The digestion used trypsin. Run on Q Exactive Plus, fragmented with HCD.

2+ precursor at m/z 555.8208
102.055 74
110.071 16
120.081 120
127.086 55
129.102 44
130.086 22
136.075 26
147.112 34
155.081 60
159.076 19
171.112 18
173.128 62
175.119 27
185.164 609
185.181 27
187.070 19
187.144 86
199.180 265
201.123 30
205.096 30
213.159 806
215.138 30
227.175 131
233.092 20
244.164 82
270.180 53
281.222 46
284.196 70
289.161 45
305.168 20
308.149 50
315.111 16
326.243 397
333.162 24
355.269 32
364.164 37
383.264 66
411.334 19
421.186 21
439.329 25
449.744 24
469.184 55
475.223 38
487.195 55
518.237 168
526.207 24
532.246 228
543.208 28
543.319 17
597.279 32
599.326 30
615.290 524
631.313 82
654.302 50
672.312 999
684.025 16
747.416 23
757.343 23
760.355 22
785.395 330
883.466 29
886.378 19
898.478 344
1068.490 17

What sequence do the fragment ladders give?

For precursor m/z 555.8208 and charge 2+: neutral mass 1109.627 Da.

y series, read from the C-terminus, starting from water plus a proton (19.018):
y1 147.112: +128.094 = K
y3 364.164: +217.052 = a gap (could be C(+57.02) + G, in either order)
y4 421.186: +57.022 = G
y5 518.237: +97.051 = P
y6 615.290: +97.053 = P
y7 672.312: +57.022 = G
y8 785.395: +113.083 = L/I
y9 898.478: +113.083 = L/I
From the last y ion to the whole peptide (MH+): 212.16 = a gap (could be L/I + V, in either order)

Beginning at a proton (1.007), read the b ions from the N-terminus:
b2 213.159: +212.152 = a gap (could be L/I + V, in either order)
b3 326.243: +113.084 = L/I
b4 439.329: +113.086 = L/I

Reading, N- to C-terminus: [212.152]LLGPPG[217.052]K (unresolved stretches are given as masses). L is written for L/I.

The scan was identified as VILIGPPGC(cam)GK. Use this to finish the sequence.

212.152: VI, 212.152 by calculation
217.052: C(cam)G, 217.052 by calculation
Its calculated mass is 1109.627 Da, and the precursor gives 1109.627.

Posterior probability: 0.99
Peak identities: {"672.312": "y7", "213.159": "b2", "185.164": "a2", "615.290": "y6", "326.243": "b3", "898.478": "y9", "785.395": "y8", "199.180": "int. IL-CO", "518.237": "y5", "227.175": "int. IL", "284.196": "int. LIG", "155.081": "int. GP", "469.184": "int. PPGC(cam)G", "127.086": "int. GP-CO", "308.149": "y6++", "129.102": "y1-H2O", "364.164": "y3", "147.112": "y1", "439.329": "b4", "449.744": "y9++", "130.086": "y1-NH3", "421.186": "y4", "411.334": "a4", "171.112": "int. IG", "315.111": "int. PGC(cam)"}